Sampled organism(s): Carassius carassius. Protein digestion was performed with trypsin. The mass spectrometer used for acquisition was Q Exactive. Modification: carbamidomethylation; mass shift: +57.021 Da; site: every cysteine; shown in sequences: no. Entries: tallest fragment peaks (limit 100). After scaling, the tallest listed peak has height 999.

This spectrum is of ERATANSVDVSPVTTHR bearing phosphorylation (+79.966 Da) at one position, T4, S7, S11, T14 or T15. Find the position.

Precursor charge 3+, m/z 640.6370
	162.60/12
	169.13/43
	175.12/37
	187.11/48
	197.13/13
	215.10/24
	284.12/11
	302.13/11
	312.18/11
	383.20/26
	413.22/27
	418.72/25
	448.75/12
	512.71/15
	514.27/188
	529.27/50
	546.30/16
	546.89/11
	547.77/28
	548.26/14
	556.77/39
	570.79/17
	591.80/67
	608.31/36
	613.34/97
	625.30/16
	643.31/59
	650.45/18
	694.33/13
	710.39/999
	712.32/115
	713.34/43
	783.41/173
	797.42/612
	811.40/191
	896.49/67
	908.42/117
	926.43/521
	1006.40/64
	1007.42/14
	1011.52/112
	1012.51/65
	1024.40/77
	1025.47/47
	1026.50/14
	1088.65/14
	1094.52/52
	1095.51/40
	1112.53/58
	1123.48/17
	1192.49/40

The modified site is S7, giving ERATANS(ph)VDVSPVTTHR. The modification must be on S7, not on T4, to fit b5 at 529.27 and b6 at 643.31. Placement on S7 fits y7 at 797.42, y9 at 1011.52 and b9 at 1024.40; placement on S11 does not. There is a fit between y4 at 514.27, y6 at 710.39 and y7 at 797.42 and S7, and none between y4 at 514.27, y6 at 710.39 and y7 at 797.42 and T14.

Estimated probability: 99%
Peak labels:
- 169.13: int PV-CO
- 175.12: y1
- 187.11: int VS
- 197.13: int PV
- 215.10: int VD
- 284.12: int DVS-H2O
- 302.13: int DVS
- 312.18: y2
- 413.22: y3
- 448.75: y8++
- 512.71: b9++
- 514.27: y4
- 529.27: b5
- 556.77: b11-H3PO4++
- 613.34: y5
- 625.30: b6-H2O
- 643.31: b6
- 710.39: y6
- 797.42: y7
- 811.40: b8-H3PO4
- 896.49: y8
- 926.43: b9-H3PO4
- 1006.40: b9-H2O
- 1011.52: y9
- 1024.40: b9
- 1112.53: b11-H3PO4
- 1123.48: b10
- 1192.49: b11-H2O